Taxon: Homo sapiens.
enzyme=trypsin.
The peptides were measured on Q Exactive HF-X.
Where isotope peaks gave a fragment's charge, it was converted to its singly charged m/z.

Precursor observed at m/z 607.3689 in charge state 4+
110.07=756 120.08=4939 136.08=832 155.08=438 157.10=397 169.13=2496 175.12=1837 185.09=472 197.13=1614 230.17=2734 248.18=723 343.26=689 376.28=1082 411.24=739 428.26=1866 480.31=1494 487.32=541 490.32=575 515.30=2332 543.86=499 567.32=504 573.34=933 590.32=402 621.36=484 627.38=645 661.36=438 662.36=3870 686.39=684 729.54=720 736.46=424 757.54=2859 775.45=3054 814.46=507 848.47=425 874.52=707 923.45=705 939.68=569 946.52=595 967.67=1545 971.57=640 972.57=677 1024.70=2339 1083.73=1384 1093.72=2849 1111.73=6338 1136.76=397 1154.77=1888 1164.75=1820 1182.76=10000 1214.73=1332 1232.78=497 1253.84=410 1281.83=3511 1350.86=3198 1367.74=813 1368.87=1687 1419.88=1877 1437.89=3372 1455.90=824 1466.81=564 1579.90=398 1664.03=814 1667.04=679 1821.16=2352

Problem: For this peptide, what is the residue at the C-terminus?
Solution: R = arginine.

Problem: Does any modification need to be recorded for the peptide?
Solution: Yes, the peptide is modified: a TMT 6/10/11-plex tag on the N-terminus and a TMT 6/10/11-plex tag on K1.

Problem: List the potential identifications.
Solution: (tmt)-K(tmt)GLPLGSAVSSPVLFSPVGR
Estimated probability: 0.99

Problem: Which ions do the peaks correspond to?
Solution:
m/z 120.08: imm. F
m/z 157.10: internal VG
m/z 169.13: internal PV-CO
m/z 175.12: y1
m/z 185.09: internal SP
m/z 197.13: internal PV
m/z 230.17: tag ion
m/z 411.24: y4-NH3
m/z 428.26: y4
m/z 515.30: y5
m/z 662.36: y6
m/z 729.54: a3
m/z 757.54: b3
m/z 775.45: y7
m/z 874.52: y8
m/z 939.68: a5
m/z 967.67: b5
m/z 971.57: y9
m/z 972.57: y9 isotope
m/z 1024.70: b6
m/z 1083.73: a7
m/z 1093.72: b7-H2O
m/z 1111.73: b7
m/z 1154.77: a8
m/z 1164.75: b8-H2O
m/z 1182.76: b8
m/z 1253.84: a9
m/z 1281.83: b9
m/z 1350.86: b10-H2O
m/z 1368.87: b10
m/z 1437.89: b11-H2O
m/z 1455.90: b11

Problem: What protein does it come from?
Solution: Nuclear pore complex protein Nup133 (NUP133, Q8WUM0), residues 35 to 54.

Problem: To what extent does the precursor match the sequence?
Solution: Since the calculated m/z is 607.3688, the error works out to +0.1 ppm.

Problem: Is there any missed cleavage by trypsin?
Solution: n = 1; after K1.